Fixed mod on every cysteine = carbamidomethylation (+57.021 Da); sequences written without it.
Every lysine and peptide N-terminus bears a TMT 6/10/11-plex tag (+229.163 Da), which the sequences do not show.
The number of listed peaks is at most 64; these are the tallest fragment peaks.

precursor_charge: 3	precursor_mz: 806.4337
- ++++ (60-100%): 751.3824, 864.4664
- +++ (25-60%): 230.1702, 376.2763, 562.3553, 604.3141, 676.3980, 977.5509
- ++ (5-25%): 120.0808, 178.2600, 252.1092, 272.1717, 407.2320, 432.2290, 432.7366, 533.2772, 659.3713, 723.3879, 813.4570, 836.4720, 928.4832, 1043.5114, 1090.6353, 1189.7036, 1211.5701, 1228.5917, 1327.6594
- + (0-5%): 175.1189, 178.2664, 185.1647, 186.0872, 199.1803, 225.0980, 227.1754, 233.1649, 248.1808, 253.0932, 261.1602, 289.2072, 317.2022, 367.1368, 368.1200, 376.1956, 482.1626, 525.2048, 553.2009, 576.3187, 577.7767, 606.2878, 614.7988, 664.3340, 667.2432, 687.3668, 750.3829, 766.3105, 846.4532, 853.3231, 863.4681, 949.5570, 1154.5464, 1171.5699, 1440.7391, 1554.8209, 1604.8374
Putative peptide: SDTAFLLLVGQDDHNWK
Est. probability: 99%
Lower-ranked matches: nothing close
Intensity explained: 90%
Bonds covered: 16 of 16
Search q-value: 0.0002
Order taken from the database: none
Fragment assignments:
120.0808  imm(F)
186.0872  internal GQ
199.1803  internal LL-CO
225.0980  internal DH-CO
227.1754  internal LL
230.1702  whole tag
233.1649  internal FL-CO
252.1092  internal HN
253.0932  internal DH
261.1602  internal FL
289.2072  a1
317.2022  b1
367.1368  internal DHN
368.1200  internal DDH
376.2763  y1
407.2320  y4(2+)
432.2290  b2
482.1626  internal DDHN
533.2772  b3
562.3553  y2
576.3187  a4
577.7767  y7-NH3(2+)
604.3141  b4
606.2878  y8-NH3(2+)
614.7988  y8(2+)
659.3713  y3-NH3
664.3340  y9(2+)
676.3980  y3
723.3879  a5
751.3824  b5
813.4570  y4
836.4720  a6
846.4532  b6-H2O
864.4664  b6
928.4832  y5
949.5570  a7
977.5509  b7
1043.5114  y6
1090.6353  b8
1154.5464  y7-NH3
1171.5699  y7
1189.7036  b9
1211.5701  y8-NH3
1228.5917  y8
1327.6594  y9
1440.7391  y10
1604.8374  b13

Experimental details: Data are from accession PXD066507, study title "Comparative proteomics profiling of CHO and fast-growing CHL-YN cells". Sample species: Cricetulus griseus. Enzymatic digestion was performed using trypsin. MS instrument: Orbitrap Fusion Lumos | fragmentation: HCD.